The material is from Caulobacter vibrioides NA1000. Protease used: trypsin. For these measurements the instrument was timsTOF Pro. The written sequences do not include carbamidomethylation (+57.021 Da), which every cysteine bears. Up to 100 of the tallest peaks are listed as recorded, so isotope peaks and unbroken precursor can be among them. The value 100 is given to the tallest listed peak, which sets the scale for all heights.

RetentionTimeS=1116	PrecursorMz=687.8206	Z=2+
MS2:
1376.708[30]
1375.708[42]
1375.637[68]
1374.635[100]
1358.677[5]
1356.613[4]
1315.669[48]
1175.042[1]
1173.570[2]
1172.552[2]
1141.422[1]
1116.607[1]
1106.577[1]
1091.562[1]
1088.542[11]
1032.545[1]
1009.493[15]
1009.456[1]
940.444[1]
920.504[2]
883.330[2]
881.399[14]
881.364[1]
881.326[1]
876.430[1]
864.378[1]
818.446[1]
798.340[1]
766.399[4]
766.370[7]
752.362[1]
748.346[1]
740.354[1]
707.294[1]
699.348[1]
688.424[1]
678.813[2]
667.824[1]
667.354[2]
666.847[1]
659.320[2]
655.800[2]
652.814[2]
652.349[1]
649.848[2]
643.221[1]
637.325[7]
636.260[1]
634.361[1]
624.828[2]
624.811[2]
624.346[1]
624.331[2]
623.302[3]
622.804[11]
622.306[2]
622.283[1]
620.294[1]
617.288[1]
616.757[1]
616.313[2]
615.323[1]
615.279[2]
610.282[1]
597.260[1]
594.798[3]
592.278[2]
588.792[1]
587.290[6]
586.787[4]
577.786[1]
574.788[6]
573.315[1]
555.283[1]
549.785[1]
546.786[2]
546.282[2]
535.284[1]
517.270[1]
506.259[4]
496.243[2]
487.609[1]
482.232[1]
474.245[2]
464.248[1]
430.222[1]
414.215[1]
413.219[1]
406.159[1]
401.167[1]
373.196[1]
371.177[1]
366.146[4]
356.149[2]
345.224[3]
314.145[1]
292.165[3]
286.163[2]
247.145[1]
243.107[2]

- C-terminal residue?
  Arginine (R)

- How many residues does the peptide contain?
  Its length is 11 residues.

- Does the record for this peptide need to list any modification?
  No.

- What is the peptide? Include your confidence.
  MAYKDEYEVAR
How sure: confident, 99%
Other possibilities: none

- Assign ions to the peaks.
  precursor = 1374.635 | precursor iso1 = 1375.637 | y8 = 1009.493 | y7 = 881.399 | y5 = 637.325 | y6 = 766.370 | y9^2 iso1 = 587.290 | y9^2 = 586.787 | b3 = 366.146 | y3 = 345.224 | y9 = 1172.552 | y10^2 = 622.306 | y8-18^2 = 496.243 | precursor-18^2 = 678.813 | y9-18^2 = 577.786 | y5-17 = 620.294 | y7-17 = 864.378

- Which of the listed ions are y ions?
  y3, y5, y6, y7, y8, y9 and y10.

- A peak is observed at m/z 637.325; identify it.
  The ion observed at m/z 637.325 is y5. It represents the last 5 residues (YEVAR), charge 1+.